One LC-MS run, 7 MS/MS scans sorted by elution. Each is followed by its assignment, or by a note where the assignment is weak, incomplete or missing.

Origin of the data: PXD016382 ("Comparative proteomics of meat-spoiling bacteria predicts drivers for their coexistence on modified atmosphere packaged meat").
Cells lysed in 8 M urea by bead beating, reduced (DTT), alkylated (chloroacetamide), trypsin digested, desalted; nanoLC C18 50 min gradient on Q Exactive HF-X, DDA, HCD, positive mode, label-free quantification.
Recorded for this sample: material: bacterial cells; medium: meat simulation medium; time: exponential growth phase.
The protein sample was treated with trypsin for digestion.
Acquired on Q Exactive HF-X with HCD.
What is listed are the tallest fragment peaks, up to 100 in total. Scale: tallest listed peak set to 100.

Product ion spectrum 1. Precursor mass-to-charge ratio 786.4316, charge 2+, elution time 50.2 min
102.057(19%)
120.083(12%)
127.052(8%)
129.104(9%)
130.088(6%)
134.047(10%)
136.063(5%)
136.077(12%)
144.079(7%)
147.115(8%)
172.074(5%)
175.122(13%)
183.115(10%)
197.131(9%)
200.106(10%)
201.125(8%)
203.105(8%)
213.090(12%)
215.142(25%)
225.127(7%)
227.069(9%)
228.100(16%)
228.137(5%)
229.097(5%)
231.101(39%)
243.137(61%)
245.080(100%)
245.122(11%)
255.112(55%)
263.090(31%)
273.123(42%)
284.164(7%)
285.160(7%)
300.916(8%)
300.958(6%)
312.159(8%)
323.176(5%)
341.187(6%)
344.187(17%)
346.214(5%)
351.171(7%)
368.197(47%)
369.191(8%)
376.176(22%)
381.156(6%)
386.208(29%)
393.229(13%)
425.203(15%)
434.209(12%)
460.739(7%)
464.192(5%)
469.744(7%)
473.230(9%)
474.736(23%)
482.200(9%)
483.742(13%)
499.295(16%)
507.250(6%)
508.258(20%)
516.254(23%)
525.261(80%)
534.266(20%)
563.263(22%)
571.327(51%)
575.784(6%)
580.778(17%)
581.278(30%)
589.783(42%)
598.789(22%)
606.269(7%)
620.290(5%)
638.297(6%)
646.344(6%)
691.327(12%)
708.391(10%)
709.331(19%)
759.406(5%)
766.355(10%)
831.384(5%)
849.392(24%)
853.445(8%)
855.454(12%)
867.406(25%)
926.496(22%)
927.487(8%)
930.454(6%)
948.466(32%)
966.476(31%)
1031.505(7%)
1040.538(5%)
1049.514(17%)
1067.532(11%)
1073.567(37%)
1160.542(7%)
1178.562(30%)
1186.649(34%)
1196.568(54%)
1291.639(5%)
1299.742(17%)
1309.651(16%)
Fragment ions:
147.115,y1 +K
346.214,y3 +AQ
571.327,y5 +PQ
708.391,y6 +H
855.454,y7 +F
926.496,y8 +A
1073.567,y9 +F
1186.649,y10 +I
1299.742,y11 +I
172.074,b1 +(cam)-N
273.123,b2 +T
386.208,b3 +I
499.295,b4 +I
129.104,y1-H2O
130.088,y1-NH3
255.112,b2-H2O
368.197,b3-H2O
144.079,a1
120.083,imm(F)
Assignment: (cam)-NTIIFAFHPQAQK
Posterior probability: 0.85
Calculated mass: 1570.8256 Da | Protein: Aldehyde-alcohol dehydrogenase (adhE, A0AB35G039) | Taxon: Leuconostoc gelidum

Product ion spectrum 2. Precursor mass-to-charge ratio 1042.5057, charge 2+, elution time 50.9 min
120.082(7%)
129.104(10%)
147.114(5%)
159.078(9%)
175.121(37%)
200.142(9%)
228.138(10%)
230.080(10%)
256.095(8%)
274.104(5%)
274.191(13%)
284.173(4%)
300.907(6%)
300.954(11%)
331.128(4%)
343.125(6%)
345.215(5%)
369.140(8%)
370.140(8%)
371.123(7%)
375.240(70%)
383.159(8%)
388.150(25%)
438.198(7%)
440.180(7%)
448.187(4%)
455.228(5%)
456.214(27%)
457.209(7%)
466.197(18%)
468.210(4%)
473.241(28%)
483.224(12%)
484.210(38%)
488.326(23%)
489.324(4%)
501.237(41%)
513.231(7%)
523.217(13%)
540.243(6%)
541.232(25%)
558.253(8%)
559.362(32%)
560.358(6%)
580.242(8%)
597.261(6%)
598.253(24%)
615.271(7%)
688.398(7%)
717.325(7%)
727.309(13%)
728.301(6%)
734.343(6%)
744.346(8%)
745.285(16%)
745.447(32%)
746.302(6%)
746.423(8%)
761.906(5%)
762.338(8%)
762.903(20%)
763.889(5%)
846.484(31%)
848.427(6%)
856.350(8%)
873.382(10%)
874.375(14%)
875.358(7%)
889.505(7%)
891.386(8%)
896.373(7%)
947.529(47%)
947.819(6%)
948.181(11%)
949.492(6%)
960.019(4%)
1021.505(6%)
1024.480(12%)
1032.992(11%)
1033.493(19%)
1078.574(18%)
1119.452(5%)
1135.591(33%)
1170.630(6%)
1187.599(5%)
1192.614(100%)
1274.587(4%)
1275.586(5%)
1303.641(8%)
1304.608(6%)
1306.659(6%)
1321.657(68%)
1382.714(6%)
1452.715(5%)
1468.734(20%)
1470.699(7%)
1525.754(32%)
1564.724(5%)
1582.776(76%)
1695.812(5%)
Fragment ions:
175.121,y1 +R
274.191,y2 +V
375.240,y3 +T
488.326,y4 +I
559.362,y5 +A
688.398,y6 +E
846.484,y8 +TG
947.529,y9 +T
1078.574,y10 +M
1135.591,y11 +G
1192.614,y12 +G
1321.657,y13 +E
1468.734,y14 +F
1525.754,y15 +G
1582.776,y16 +G
848.427,y17²⁺ +L
159.078,b2 +GT
274.104,b3 +D
388.150,b4 +N
501.237,b5 +L
558.253,b6 +G
615.271,b7 +G
762.338,b8 +F
891.386,b9 +E
1303.641,y13-H2O
256.095,b3-H2O
370.140,b4-H2O
371.123,b4-NH3
483.224,b5-H2O
484.210,b5-NH3
540.243,b6-H2O
541.232,b6-NH3
597.261,b7-H2O
598.253,b7-NH3
744.346,b8-H2O
873.382,b9-H2O
874.375,b9-NH3
1119.452,b12-NH3
473.241,a5
1032.992,precursor-H2O²⁺
1033.493,precursor-NH3²⁺
200.142,internal NL-CO
228.138,internal NL
230.080,internal DN
331.128,internal TDN
120.082,imm(F)
Assignment: GTDNLGGFEGGMTTGEAITVR at M+1
Posterior probability: 0.99
Calculated mass: 2081.9688 Da

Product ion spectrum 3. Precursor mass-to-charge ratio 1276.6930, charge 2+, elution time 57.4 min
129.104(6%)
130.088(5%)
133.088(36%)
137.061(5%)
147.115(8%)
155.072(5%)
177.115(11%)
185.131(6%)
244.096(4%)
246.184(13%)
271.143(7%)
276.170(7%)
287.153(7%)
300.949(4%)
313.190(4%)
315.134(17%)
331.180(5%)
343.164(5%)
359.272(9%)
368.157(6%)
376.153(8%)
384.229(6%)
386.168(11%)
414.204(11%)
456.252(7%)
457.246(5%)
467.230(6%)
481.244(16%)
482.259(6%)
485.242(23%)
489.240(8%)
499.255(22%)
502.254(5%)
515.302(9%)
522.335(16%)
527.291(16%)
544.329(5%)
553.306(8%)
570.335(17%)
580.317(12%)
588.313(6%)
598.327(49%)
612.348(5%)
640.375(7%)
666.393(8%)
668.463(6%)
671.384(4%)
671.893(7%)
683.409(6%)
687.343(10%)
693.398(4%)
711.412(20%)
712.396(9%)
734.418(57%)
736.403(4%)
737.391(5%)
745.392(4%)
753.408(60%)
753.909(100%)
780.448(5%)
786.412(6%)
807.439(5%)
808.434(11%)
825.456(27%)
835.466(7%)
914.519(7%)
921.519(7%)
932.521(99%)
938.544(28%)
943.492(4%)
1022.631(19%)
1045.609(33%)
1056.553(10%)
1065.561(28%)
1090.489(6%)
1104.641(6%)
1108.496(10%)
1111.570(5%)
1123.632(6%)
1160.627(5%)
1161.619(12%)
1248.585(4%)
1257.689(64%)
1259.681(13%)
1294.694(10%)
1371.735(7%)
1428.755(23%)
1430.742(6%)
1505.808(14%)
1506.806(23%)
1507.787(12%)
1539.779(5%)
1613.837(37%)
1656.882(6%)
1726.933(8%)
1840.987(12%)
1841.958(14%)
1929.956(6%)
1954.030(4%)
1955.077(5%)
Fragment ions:
147.115,y1 +K
246.184,y2 +V
359.272,y3 +I
522.335,y4 +Y
734.418,y6 +PD
835.466,y7 +T
932.521,y8 +P
1045.609,y9 +L
1160.627,y10 +D
1257.689,y11 +P
1371.735,y12 +N
1428.755,y13 +G
1613.837,y15 +GQ
1726.933,y16 +L
185.131,b2 +IA
313.190,b4 +AG
384.229,b5 +A
499.255,b6 +D
598.327,b7 +V
711.412,b8 +I
825.456,b9 +N
938.544,b10 +L
1123.632,b12 +GQ
1294.694,b14 +GN
129.104,y1-H2O
130.088,y1-NH3
1539.779,y14-NH3
481.244,b6-H2O
580.317,b7-H2O
693.398,b8-H2O
807.439,b9-H2O
808.434,b9-NH3
921.519,b10-NH3
570.335,a7
244.096,internal GAD
271.143,internal AAGA
315.134,internal AGAD
343.164,internal GADV
376.153,internal PDY
489.240,internal PDYI
588.313,internal PDYIV
687.343,internal PTPDYI
Assignment: IAAGADVINLGQGNPDLPTPDYIVK at M+1
Posterior probability: 0.99
Calculated mass: 2550.3330 Da

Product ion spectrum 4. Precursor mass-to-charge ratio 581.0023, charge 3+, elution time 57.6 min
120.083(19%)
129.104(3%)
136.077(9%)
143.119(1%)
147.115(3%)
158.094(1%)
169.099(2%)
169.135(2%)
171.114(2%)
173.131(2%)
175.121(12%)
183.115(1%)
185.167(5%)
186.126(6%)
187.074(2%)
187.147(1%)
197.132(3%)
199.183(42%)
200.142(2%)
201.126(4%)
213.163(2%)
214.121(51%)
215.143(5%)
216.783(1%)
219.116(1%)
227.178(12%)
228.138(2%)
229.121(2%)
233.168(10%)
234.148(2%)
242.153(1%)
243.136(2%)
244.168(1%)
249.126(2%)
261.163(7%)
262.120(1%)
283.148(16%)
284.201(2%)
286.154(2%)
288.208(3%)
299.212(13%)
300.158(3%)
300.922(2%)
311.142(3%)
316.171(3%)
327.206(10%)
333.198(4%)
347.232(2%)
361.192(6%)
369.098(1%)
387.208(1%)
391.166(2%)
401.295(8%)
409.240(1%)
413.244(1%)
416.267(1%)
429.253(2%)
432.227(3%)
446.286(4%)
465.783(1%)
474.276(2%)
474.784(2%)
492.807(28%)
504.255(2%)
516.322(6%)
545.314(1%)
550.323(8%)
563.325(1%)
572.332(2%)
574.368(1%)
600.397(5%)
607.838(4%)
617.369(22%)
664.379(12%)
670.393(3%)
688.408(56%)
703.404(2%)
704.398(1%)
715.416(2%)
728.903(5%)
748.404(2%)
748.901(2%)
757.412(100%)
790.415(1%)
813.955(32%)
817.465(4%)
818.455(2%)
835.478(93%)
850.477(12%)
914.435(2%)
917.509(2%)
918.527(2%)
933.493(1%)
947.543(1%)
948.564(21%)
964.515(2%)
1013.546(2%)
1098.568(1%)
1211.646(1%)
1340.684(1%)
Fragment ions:
175.121,y1 +R
416.267,y3 +LQ
600.397,y5 +AL
715.416,y6 +D
492.807,y8²⁺ +IR
550.323,y9²⁺ +D
607.838,y10²⁺ +D
664.379,y11²⁺ +I
728.903,y12²⁺ +E
757.412,y13²⁺ +G
813.955,y14²⁺ +L
227.178,b2 +IL
284.201,b3 +G
413.244,b4 +E
1211.646,b11
158.094,y1-NH3
286.154,y2-NH3
748.404,y13-H2O²⁺
748.901,y13-NH3²⁺
199.183,a2
300.158,internal LGE
Assignment: ILGEIDDIRDALLQR at M+1
Posterior probability: 0.99
Calculated mass: 1738.9577 Da

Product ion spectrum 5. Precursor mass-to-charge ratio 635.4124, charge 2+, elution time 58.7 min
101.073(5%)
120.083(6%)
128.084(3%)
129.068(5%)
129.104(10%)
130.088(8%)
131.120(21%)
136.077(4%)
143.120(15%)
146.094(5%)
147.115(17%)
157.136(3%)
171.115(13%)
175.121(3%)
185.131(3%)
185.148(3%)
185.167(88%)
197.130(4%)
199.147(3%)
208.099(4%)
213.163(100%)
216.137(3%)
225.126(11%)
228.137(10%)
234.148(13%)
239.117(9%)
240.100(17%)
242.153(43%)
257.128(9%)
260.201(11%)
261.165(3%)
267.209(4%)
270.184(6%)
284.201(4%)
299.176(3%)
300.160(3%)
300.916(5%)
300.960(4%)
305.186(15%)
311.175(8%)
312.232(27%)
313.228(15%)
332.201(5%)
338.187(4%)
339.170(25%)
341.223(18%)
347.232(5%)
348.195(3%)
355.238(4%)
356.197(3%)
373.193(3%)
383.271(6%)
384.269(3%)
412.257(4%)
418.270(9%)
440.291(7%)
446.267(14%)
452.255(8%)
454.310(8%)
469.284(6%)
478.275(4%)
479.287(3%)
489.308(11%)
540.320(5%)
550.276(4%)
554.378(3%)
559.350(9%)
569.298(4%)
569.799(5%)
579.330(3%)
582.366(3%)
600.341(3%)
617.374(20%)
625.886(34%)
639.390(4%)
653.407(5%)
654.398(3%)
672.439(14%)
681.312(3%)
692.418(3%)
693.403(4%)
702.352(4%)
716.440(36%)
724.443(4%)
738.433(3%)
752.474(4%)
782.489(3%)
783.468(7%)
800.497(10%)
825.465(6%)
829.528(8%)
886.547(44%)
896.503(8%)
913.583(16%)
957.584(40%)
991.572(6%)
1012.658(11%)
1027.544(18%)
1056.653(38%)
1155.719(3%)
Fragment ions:
147.115,y1 +K
234.148,y2 +S
305.186,y3 +A
418.270,y4 +I
489.308,y5 +A
617.374,y6 +Q
716.440,y7 +V
829.528,y8 +I
886.547,y9 +G
957.584,y10 +A
1056.653,y11 +V
1155.719,y12 +V
213.163,b2 +LV
312.232,b3 +V
383.271,b4 +A
440.291,b5 +G
129.104,y1-H2O
130.088,y1-NH3
216.137,y2-H2O
600.341,y6-NH3
185.167,a2
129.068,internal AG
143.120,internal VA-CO
157.136,internal AI-CO
171.115,internal VA
185.131,internal AI
199.147,internal VV
228.137,internal VQ
242.153,internal AGI
270.184,internal VVA
299.176,internal VQA
341.223,internal IVQ
412.257,internal IVQA
101.073,imm(Q)
Assignment: LVVAGIVQAIASK at M+1
Posterior probability: 0.99
Calculated mass: 1267.7864 Da

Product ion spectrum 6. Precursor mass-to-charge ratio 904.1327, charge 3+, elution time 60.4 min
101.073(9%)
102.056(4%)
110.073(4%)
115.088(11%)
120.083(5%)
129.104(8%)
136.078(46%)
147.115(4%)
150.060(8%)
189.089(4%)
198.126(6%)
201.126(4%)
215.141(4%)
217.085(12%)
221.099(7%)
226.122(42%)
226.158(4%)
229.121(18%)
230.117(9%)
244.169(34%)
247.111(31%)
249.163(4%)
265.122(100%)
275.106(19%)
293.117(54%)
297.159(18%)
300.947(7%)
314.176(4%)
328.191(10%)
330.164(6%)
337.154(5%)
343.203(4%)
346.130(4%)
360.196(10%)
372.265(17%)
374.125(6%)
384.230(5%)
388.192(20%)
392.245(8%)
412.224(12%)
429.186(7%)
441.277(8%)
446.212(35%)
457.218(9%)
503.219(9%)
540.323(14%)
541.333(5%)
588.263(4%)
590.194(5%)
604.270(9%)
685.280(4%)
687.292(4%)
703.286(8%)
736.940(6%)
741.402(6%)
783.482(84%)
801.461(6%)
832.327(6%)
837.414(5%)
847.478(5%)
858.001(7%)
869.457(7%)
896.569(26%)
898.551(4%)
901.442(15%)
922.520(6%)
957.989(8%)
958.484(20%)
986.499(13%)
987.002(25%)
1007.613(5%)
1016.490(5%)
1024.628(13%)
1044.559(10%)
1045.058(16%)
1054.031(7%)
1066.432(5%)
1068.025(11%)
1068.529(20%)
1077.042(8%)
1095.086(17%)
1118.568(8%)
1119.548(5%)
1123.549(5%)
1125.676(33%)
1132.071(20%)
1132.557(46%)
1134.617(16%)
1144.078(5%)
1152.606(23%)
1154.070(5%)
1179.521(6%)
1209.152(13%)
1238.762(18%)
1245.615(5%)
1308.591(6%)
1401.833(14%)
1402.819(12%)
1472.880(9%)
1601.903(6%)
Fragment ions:
147.115,y1 +K
244.169,y2 +P
372.265,y3 +K
783.482,y7
392.245,y7²⁺
896.569,y8 +L
1024.628,y9 +Q
1125.676,y10 +T
1238.762,y11 +L
1401.833,y12 +Y
736.940,y13²⁺ +A
1601.903,y14 +E
801.461,y14²⁺
858.001,y15²⁺ +L
922.520,y16²⁺ +E
1044.559,y18²⁺ +DE
1095.086,y19²⁺ +T
1152.606,y20²⁺ +D
1209.152,y21²⁺ +L
293.117,b2 +EY
129.104,y1-H2O
226.158,y2-H2O
1144.078,y20-NH3²⁺
275.106,b2-H2O
388.192,b3-H2O
503.219,b4-H2O
604.270,b5-H2O
102.056,a1
265.122,a2
189.089,internal DT-CO
201.126,internal LD-CO
215.141,internal LT
217.085,internal DT
229.121,internal LD
230.117,internal TQ
314.176,internal LEA
343.203,internal LTQ
346.130,internal TDE
374.125,internal DEE
412.224,internal LPSN
540.323,internal PSNIK
101.073,imm(Q)
136.078,imm(Y)
1045.058,y18²⁺ 13C
Assignment: EYLDTDEELEAYLTQLPSNIKPK at M+1
Posterior probability: 0.99
Calculated mass: 2708.3433 Da

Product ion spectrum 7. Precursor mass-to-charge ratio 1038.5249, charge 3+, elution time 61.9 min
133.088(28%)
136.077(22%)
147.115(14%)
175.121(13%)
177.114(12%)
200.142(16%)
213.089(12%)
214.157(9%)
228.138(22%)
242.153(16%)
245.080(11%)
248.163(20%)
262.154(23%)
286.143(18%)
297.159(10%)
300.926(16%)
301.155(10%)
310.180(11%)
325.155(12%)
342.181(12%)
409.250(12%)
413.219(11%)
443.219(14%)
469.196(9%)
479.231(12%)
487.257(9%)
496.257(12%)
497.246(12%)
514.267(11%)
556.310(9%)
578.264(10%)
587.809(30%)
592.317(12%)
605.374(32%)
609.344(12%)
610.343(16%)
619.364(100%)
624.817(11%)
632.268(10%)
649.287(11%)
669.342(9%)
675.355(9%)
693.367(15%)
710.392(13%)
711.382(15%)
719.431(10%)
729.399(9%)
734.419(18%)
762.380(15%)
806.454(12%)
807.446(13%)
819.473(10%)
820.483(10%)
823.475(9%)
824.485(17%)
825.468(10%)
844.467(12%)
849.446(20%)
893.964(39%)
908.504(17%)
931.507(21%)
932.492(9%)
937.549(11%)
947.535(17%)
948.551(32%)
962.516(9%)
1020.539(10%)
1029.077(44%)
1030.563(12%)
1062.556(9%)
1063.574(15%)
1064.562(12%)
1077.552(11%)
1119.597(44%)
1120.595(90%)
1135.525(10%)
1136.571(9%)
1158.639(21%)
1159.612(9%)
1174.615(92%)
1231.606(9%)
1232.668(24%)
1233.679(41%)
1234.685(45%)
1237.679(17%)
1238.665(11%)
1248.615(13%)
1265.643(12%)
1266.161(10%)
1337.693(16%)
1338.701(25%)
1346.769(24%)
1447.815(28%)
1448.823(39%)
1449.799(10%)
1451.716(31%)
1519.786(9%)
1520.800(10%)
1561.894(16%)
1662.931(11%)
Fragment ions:
147.115,y1 +K
248.163,y2 +T
605.374,y5 +PFI
734.419,y6 +E
849.446,y7 +D
962.516,y8 +I
1077.552,y9 +D
1174.615,y10 +P
587.809,y10²⁺
1337.693,y11 +Y
669.342,y11²⁺
1451.716,y12 +N
242.153,b2 +QL
649.287,b5 +DEY
762.380,b6 +L
1135.525,b10
1248.615,b11 +I
469.196,b4-NH3
632.268,b5-NH3
1231.606,b11-NH3
214.157,a2
301.155,internal SVN
487.257,internal EPFI
136.077,imm(Y)
1338.701,y11 13C
Assignment: QLDEYLTTGNIIN(deam)SVNYPDIDEPFITK
Posterior probability: 0.75
Competing matches: QLDEYLTTGNIINSVNYPDIDEPFITK at M+1 0.10
Deamidation and a 13C precursor both add about 1 Da.